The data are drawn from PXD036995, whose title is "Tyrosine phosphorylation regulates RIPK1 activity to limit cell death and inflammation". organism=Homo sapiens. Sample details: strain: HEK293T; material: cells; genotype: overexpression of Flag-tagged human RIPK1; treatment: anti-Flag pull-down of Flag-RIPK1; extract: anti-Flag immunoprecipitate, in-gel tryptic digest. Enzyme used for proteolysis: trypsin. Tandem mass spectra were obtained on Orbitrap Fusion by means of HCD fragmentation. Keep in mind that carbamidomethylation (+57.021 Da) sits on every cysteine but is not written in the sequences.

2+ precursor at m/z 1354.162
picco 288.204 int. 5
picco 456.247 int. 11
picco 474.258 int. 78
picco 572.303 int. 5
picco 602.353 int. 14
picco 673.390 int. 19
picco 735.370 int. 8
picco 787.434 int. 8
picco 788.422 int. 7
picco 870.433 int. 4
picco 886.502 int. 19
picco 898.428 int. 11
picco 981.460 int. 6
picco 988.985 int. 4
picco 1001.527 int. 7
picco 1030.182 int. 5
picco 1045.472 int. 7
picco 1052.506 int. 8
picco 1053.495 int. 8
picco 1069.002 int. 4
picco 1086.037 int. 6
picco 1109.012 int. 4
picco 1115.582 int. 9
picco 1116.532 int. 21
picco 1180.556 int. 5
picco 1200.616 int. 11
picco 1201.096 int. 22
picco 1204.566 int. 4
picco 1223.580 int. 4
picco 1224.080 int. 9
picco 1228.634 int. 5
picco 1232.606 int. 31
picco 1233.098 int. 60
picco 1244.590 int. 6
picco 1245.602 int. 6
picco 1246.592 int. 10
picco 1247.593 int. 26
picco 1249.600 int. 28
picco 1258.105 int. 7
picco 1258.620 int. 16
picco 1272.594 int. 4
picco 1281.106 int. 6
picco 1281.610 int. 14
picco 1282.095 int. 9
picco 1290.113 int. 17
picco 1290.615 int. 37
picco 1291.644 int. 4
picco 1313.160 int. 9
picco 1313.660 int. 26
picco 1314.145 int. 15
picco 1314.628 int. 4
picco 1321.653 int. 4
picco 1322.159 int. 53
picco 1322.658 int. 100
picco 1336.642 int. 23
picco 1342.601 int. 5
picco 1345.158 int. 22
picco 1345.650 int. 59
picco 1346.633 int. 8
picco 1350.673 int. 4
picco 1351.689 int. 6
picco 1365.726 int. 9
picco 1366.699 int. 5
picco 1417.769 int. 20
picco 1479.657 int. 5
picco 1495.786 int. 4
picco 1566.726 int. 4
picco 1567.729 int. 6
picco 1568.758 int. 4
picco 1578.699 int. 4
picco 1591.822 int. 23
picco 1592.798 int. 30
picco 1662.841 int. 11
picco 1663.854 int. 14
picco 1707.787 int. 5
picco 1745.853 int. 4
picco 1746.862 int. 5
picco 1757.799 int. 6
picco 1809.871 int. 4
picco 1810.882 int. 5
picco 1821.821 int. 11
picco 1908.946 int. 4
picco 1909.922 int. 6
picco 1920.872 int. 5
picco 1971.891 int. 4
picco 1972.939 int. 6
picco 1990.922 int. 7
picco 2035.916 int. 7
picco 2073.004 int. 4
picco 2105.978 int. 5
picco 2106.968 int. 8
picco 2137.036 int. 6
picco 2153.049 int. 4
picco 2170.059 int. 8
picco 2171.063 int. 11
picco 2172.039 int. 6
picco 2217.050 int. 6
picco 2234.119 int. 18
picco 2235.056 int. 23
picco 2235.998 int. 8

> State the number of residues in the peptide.
24 residues long.

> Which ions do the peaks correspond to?
* 474.258 = y4
* 602.353 = y5 +K
* 673.390 = y6 +A
* 787.434 = y7 +N
* 886.502 = y8 +V
* 1001.527 = y9 +D
* 1115.582 = y10 +N
* 1228.634 = y11 +L
* 1365.726 = y12 +H
* 1591.822 = y14 +PE
* 1662.841 = y15 +A
* 1809.871 = y16 +M[+15.9949]
* 1972.939 = y17 +Y
* 1232.606 = y22^2+
* 1290.113 = y23^2+ +N[+0.9840]
* 572.303 = b6
* 735.370 = b7 +Y
* 898.428 = b8 +Y
* 1045.472 = b9 +M[+15.9949]
* 1342.601 = b12 +APE
* 1479.657 = b13 +H
* 1821.821 = b16 +LND
* 1920.872 = b17 +V
* 2105.978 = b19 +NA
* 1053.495 = b19^2+
* 1281.106 = b23^2+
* 456.247 = y4-H2O
* 1908.946 = y17-CH4SO
* 1116.532 = y19-NH3^2+
* 1223.580 = y22-H2O^2+
* 1224.080 = y22-NH3^2+
* 1258.105 = y23-CH4SO^2+
* 1281.610 = y23-NH3^2+
* 1052.506 = b10-CH4SO
* 2170.059 = b20-CH4SO
* 2217.050 = b20-NH3
* 1109.012 = b20-NH3^2+
* 1272.594 = b23-NH3^2+
* 870.433 = a8
* 1322.159 = prec-CH4SO^2+
* 1345.158 = prec-H2O^2+
* 1345.650 = prec-NH3^2+
* 1233.098 = y22^2+ iso1
* 1290.615 = y23^2+ iso1
* 1322.658 = prec-CH4SO^2+ iso1
* 1663.854 = y15 iso1
* 1810.882 = y16 iso1
* 2106.968 = b19 iso1
* 2171.063 = b20-CH4SO iso1

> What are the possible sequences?
KN[+0.9840]GGTLYYM[+15.9949]APEHLNDVNAKPTEK (fairly confident)

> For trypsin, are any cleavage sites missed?
1 (after K1).

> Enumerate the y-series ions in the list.
y4, y5, y6, y7, y8, y9, y10, y11, y12, y14, y15, y16, y17, y22 and y23.

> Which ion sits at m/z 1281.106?
Identity of m/z 1281.106: b23^2+ - the first 23 residues (KNGGTLYYMAPEHLNDVNAKPTE), charge 2+.

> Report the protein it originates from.
Receptor-interacting serine/threonine-protein kinase 1 (RIPK1, Q13546), residues 185 to 208.